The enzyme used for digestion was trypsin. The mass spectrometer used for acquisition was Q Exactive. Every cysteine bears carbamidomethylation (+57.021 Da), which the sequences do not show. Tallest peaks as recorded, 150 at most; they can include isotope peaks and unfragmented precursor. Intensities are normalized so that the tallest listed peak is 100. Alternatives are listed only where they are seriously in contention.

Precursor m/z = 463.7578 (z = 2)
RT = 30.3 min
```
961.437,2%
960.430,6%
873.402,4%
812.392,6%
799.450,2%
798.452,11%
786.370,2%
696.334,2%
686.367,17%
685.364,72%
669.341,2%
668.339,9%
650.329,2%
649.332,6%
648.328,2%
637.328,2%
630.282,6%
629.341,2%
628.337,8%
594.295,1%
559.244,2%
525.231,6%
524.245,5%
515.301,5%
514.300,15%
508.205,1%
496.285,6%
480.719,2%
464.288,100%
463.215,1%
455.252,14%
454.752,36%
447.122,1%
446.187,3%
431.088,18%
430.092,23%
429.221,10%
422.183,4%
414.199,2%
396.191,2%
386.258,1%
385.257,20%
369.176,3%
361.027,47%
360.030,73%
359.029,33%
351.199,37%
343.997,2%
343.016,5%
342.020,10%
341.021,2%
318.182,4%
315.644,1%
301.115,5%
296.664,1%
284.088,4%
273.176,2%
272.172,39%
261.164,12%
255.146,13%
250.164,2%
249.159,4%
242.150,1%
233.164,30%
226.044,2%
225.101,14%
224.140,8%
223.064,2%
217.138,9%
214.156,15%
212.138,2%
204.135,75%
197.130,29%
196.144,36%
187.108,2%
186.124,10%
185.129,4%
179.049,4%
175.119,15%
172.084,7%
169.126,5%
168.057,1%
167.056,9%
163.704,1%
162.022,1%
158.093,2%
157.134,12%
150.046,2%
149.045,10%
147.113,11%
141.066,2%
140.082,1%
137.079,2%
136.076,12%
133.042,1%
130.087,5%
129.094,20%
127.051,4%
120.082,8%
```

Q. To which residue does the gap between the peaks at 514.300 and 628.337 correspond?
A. Observed difference: 114.037. Matching residue: asparagine (N). Residue mass: 114.043.

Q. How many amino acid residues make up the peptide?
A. 8 residues long.

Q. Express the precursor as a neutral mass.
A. Computed: 925.501 Da. Method: (m/z − 1.00728) × 2.

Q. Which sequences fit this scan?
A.
  QLGNELPR: very high

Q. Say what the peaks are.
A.
158.093: y1-NH3+
175.119: y1+
214.156: a2+
224.140: b2-H2O+
242.150: b2+
255.146: y2-NH3+
272.172: y2+
273.176: y2+ isotope
301.115: internal-GNE
385.257: y3+
386.258: y3+ isotope
396.191: b4-NH3+
414.199: internal-LGNE
454.752: prec-H2O++
455.252: prec-H2O++ isotope
496.285: y4-H2O+
514.300: y4+
515.301: y4+ isotope
524.245: b5-H2O+
525.231: b5-NH3+
628.337: y5+
629.341: y5+ isotope
637.328: b6-H2O+
668.339: y6-NH3+
669.341: y6-NH3+ isotope
685.364: y6+
686.367: y6+ isotope
798.452: y7+
799.450: y7+ isotope

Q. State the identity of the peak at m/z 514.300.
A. The peak at m/z 514.300 belongs to y4+, i.e. the last 4 residues (ELPR), charge 1+.

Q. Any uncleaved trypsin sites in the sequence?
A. Zero missed sites.

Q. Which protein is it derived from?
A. CTP synthase (pyrG, Q57D05), residues 158 to 165.